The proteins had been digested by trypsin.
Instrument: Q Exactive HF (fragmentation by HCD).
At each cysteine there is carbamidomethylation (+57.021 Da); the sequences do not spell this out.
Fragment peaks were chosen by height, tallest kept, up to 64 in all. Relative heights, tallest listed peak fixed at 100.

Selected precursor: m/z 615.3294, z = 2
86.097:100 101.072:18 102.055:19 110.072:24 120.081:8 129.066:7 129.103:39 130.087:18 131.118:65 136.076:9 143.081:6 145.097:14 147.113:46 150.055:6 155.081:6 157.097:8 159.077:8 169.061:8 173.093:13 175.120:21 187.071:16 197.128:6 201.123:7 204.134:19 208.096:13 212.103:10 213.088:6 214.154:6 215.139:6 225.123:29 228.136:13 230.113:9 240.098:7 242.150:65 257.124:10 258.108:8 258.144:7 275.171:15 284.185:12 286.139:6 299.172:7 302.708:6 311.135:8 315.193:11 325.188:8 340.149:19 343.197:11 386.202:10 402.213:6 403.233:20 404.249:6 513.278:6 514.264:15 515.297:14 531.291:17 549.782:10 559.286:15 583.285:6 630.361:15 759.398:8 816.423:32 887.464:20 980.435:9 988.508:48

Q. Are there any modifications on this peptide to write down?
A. No, none.

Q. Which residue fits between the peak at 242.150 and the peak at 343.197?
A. The observed gap, 101.047, agrees with the residue mass of threonine (T), 101.048.

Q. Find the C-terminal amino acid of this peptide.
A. The residue is lysine (K).

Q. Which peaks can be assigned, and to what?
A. y1 +K (147.113), y2 +G (204.134), y3 +A (275.171), y4 +Q (403.233), y5 +Q (531.291), y6 +V (630.361), y7 +E (759.398), y8 +G (816.423), y9 +A (887.464), y10 +T (988.508), b2 +LQ (242.150), b3 +T (343.197), y1-18 (129.103), y1-17 (130.087), y3-17 (258.144), y4-17 (386.202), y5-17 (514.264), y11-18^2 (549.782), b2-17 (225.123), b3-18 (325.188), a2 (214.154), AG internal (129.066), TA-28 internal (145.097), TA-18 internal (155.081), GE-28 internal (159.077), GE-18 internal (169.061), TA internal (173.093), GE internal (187.071), QT-18 internal (212.103), VQ internal (228.136), QT internal (230.113), AGE-18 internal (240.098), QQ internal (257.124), AGE internal (258.108), GEV internal (286.139), L/I immonium (86.097), Q immonium (101.072), E immonium (102.055)

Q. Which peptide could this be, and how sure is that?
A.
1. LQTAGEVQQAGK (prob. 99%)

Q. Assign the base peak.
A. The ion L/I immonium gives the peak at m/z 86.097; it corresponds to the immonium ion of leucine or isoleucine.